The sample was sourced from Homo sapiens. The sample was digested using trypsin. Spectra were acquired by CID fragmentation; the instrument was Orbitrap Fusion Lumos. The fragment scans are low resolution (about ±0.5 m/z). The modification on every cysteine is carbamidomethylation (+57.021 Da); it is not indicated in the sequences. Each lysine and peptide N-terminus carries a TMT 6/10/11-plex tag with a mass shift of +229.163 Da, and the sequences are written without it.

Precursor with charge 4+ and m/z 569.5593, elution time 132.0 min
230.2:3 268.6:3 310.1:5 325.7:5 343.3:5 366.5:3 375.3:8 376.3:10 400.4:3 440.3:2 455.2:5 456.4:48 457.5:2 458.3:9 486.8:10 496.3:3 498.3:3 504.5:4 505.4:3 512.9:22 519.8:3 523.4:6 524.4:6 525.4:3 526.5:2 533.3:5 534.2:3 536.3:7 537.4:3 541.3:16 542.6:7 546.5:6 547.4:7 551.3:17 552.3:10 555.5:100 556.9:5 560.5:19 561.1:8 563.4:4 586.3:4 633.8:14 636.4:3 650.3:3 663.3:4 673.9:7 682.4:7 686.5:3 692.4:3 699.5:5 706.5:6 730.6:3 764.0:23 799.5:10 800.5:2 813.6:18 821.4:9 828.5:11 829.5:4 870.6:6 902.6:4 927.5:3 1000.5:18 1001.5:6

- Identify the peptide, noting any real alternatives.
  DIVELLFSHGADVNCK
How sure: 99%

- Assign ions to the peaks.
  [(376.3, "y1"), (536.3, "y2"), (650.3, "y3"), (375.3, "y4^2"), (682.4, "y10^2"), (458.3, "b2"), (686.5, "b4"), (799.5, "b5"), (706.5, "b11^2"), (764.0, "b12^2"), (813.6, "b13^2"), (870.6, "b14^2"), (440.3, "b2-H2O"), (537.4, "y2 13C"), (800.5, "b5 13C")]

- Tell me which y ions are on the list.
  y1, y2, y3, y4 and y10.

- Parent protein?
  Ankyrin repeat domain-containing protein 50 (ANKRD50, Q9ULJ7), residues 927 to 942.

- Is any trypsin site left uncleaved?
  No missed sites.

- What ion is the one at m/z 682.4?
  m/z: 682.4 | Ion: y10^2 | Description: the last 10 residues (FSHGADVNCK), charge 2+